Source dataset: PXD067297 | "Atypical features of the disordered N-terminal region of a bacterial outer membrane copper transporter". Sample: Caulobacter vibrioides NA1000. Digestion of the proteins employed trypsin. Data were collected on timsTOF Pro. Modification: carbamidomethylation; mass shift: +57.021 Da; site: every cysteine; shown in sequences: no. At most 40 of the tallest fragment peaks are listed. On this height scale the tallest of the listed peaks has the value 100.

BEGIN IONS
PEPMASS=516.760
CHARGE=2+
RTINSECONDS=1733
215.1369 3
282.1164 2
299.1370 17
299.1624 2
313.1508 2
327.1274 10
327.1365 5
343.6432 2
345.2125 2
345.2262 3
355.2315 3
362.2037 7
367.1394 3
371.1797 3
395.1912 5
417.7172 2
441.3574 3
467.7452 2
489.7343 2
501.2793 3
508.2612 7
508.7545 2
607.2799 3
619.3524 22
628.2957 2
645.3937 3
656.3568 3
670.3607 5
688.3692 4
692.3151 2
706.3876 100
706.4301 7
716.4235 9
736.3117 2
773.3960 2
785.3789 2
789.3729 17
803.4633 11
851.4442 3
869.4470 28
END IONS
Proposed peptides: {"YYSTRPFV": 0.98}
Modified residues: none
Elemental formula: C50H69N11O13
Theoretical neutral mass: 1031.5076 Da
Bond coverage: 4 of 7
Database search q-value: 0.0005
From protein: TonB-dependent outer membrane receptor ChvT (chvT, A0A0H3CCA6)
Protein positions: 1031-1038
Observed mass: 1031.505 Da
Residues the ladder does not order: T4-R5, P6-V8
What each peak is: 362.2037: y3, 619.3524: y5, 706.3876: y6, 869.4470: y7, 327.1365: b2, 501.2793: y4-NH3, 688.3692: y6-H2O, 851.4442: y7-H2O, 299.1370: a2